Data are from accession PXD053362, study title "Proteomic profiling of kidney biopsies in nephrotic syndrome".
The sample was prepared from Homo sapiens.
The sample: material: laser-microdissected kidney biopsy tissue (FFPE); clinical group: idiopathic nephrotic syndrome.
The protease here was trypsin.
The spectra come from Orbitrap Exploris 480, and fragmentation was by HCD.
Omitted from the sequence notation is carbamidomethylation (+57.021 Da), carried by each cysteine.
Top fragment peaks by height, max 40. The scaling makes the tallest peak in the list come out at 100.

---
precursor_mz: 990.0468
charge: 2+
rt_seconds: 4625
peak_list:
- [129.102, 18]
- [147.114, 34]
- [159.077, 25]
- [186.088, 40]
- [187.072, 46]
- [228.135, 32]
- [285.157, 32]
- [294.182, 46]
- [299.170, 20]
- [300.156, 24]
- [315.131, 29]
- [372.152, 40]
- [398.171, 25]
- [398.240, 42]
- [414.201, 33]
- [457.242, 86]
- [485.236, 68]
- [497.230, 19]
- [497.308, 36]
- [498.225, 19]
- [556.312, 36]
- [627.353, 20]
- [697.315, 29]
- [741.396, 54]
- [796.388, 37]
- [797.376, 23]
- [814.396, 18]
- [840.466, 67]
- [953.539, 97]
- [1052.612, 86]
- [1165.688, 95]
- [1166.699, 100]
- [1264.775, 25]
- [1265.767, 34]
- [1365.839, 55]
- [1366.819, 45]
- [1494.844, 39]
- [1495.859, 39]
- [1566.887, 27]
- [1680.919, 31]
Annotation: 147.114 (y1 +K), 294.182 (y2 +F), 457.242 (y3 +Y), 556.312 (y4 +V), 627.353 (y5 +A), 741.396 (y6 +N), 840.466 (y7 +V), 953.539 (y8 +L), 1052.612 (y9 +V), 1165.688 (y10 +L), 1264.775 (y11 +V), 1365.839 (y12 +T), 1494.844 (y13 +E), 187.072 (b2 +DA), 300.156 (b3 +I), 414.201 (b4 +N), 485.236 (b5 +A), 814.396 (b8 +ETV), 129.102 (y1-18), 697.315 (b7-18), 796.388 (b8-18), 797.376 (b8-17), 159.077 (a2), 186.088 (internal-NA), 228.135 (internal-IN), 285.157 (internal-VNA), 299.170 (internal-AIN), 315.131 (internal-NAE), 398.240 (internal-LVNA), 1166.699 (y10 iso1), 1495.859 (y13 iso1)
Top hit: DAINAETVLVLVNAVYFK
Match confidence: firm
Chemical formula: C92H147N21O27 | Calculated monoisotopic mass: 1978.0775 Da | Backbone bonds with an ion: 16 of 17 | Protein: Serpin B12 (SERPINB12, Q96P63) | Organism: Homo sapiens | Measured neutral mass: 1978.079 Da | Residues whose order the peaks leave open: D1-A2